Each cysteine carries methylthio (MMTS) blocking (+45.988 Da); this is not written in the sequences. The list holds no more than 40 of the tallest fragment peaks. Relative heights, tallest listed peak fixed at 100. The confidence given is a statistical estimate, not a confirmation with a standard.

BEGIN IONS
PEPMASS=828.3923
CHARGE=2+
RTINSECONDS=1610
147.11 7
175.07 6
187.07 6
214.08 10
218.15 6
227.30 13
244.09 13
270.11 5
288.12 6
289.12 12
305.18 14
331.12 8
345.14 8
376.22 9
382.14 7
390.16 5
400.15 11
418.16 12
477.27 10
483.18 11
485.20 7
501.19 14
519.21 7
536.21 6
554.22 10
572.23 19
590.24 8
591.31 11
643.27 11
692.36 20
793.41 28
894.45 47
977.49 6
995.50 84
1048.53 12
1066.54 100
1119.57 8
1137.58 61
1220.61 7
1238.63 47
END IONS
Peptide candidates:
* SSGGETAATTTTNTASAK, probability 0.99
Formula: C64H110N20O31
Monoisotopic mass: 1654.7646 Da
Share of listed intensity explained: 92%
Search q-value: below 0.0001
Neutral mass: 1654.770 Da
Order not shown by the fragments: none
Explained peaks: 147.11 = y(1); 175.07 = b(2); 187.07 = int. GE; 214.08 = b(3)-H2O; 218.15 = y(2); 244.09 = int. GGE; 270.11 = int. GET-H2O; 288.12 = int. GET; 289.12 = b(4); 305.18 = y(3); 331.12 = int. SGGE; 345.14 = int. GGET; 376.22 = y(4); 390.16 = a(5); 400.15 = b(5)-H2O; 418.16 = b(5); 477.27 = y(5); 501.19 = b(6)-H2O; 519.21 = b(6); 572.23 = b(7)-H2O; 590.24 = b(7); 591.31 = y(6); 643.27 = b(8)-H2O; 692.36 = y(7); 793.41 = y(8); 894.45 = y(9); 977.49 = y(10)-H2O; 995.50 = y(10); 1048.53 = y(11)-H2O; 1066.54 = y(11); 1119.57 = y(12)-H2O; 1137.58 = y(12); 1220.61 = y(13)-H2O; 1238.63 = y(13)

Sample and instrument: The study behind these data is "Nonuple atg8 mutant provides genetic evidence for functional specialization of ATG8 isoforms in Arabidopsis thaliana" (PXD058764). This sample is of Arabidopsis thaliana origin. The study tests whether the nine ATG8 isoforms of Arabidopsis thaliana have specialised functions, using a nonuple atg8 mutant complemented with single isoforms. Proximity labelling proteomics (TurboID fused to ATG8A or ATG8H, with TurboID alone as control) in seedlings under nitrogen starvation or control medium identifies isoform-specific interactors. Sample details: strain: Col-0; material: seedlings, 7-day-old; extract: streptavidin pull-down of biotinylated proteins, on-bead trypsin digest. enzyme=trypsin. Instrument: Orbitrap Exploris 480 (fragmentation by HCD).